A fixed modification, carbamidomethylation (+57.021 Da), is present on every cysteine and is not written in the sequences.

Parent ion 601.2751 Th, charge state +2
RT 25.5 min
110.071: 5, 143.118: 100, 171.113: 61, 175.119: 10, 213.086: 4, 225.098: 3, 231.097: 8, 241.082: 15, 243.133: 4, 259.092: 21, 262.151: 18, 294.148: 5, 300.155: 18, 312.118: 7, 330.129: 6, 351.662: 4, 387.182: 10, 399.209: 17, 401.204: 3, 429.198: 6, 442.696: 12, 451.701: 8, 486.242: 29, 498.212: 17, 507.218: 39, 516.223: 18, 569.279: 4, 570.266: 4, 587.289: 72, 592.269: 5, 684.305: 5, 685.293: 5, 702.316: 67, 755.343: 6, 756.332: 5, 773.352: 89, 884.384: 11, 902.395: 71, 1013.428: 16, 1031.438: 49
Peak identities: 175.119 y1 | 262.151 y2 | 399.209 y3 | 486.242 y4 | 587.289 y5 | 294.148 y5^2+ | 702.316 y6 | 351.662 y6^2+ | 773.352 y7 | 387.182 y7^2+ | 902.395 y8 | 451.701 y8^2+ | 1031.438 y9 | 516.223 y9^2+ | 171.113 b2 | 300.155 b3 | 429.198 b4 | 569.279 y5-H2O | 570.266 y5-NH3 | 684.305 y6-H2O | 685.293 y6-NH3 | 755.343 y7-H2O | 756.332 y7-NH3 | 884.384 y8-H2O | 442.696 y8-H2O^2+ | 1013.428 y9-H2O | 507.218 y9-H2O^2+ | 143.118 a2 | 401.204 a4 | 592.269 prec-H2O^2+ | 225.098 SH internal | 231.097 EE-CO internal | 241.082 EE-H2O internal | 243.133 LE internal | 259.092 EE internal | 312.118 EEA-H2O internal | 330.129 EEA internal | 110.071 imm(H)
Top hit: GLEEADTSHSR [very strong]
Modified residues: none; Calculated mass: 1200.5371 Da; Share of listed intensity explained: 98%; Protein: Nesprin-4 (SYNE4, Q8N205); Protein positions: 287-297; Protein's organism: Homo sapiens

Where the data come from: The sample was prepared from Homo sapiens. Spectra were acquired by HCD fragmentation.